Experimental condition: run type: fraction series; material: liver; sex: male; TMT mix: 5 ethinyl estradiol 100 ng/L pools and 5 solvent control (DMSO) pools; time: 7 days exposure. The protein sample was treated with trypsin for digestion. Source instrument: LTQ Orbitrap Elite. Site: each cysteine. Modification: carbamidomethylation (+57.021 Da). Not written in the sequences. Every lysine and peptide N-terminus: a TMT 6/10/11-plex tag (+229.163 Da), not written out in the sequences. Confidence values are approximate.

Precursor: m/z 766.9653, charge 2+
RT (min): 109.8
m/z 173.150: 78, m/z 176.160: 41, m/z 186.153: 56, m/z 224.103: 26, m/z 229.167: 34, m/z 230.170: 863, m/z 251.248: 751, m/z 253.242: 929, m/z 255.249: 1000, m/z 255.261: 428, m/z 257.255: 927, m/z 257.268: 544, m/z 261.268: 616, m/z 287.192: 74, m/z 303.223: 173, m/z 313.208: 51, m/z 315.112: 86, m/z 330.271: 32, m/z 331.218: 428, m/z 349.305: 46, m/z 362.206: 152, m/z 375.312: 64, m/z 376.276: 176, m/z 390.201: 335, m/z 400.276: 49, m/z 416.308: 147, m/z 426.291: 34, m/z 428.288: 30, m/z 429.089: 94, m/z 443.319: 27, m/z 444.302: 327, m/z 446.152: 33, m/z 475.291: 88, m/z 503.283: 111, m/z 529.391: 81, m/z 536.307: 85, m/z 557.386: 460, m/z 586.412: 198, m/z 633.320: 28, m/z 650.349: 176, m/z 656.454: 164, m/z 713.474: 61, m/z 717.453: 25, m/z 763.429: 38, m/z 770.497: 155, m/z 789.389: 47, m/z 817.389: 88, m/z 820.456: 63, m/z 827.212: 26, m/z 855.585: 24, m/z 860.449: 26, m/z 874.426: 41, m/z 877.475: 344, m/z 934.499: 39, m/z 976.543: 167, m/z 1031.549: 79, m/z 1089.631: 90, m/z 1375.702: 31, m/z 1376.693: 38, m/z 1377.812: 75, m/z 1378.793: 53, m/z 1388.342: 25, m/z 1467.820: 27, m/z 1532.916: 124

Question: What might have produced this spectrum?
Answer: TILVGGINCK, almost certain

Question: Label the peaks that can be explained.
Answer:
cleaved tag	230.17
a1	303.22
b1	331.22
y1	376.28
a2	416.31
b2-H2O	426.29
b2	444.30
a3	529.39
y2	536.31
b3	557.39
y3-NH3	633.32
y3	650.35
b4	656.45
b5	713.47
y4	763.43
b6	770.50
y5	820.46
y6-NH3	860.45
y6	877.48
y7	976.54
y8	1089.63
prec	1532.92

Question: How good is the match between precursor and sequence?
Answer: With a calculated m/z of 766.9654, the error comes to -0.1 ppm.

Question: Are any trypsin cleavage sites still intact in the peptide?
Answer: There are none.

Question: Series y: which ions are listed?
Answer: y1, y2, y3, y4, y5, y6, y7 and y8.

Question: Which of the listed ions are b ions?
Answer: b1, b2, b3, b4, b5 and b6.